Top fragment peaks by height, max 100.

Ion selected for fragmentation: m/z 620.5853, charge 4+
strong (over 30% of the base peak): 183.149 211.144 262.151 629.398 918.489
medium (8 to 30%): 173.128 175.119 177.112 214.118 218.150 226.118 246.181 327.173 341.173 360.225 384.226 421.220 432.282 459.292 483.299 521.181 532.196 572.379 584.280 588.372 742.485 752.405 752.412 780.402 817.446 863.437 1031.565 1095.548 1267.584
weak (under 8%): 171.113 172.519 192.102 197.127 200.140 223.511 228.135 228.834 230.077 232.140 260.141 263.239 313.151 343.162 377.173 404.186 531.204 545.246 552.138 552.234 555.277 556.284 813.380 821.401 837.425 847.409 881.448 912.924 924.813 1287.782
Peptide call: YTRYPVTVDGDKDNIIGLVNVK, 0.99
Calculated mass: 2478.3118 Da; Error: +0.1 ppm; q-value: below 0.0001; Organism: Priestia megaterium; Residues the ladder does not order: Y1-R3, V8-D9, G10-D11, K12-I15, V21-K22
Peak annotations: 246.181: y2, 341.173: b5^2, 343.162: DNI internal, 360.225: y3, 384.226: GLVN internal, 421.220: b3, 459.292: y4, 556.284: a4, 572.379: y5, 584.280: b4, 629.398: y6, 742.485: y7, 752.412: a6, 780.402: b6, 863.437: b7-H2O, 881.448: b7, 1095.548: b9, 1267.584: b11

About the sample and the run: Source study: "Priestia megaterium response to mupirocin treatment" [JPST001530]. The sample derives from Priestia megaterium NBRC 15308 = ATCC 14581. Recorded for this sample: strain: NBRC 15308 (ATCC 14581). Protease for the digest: trypsin. The spectra were recorded on Q Exactive.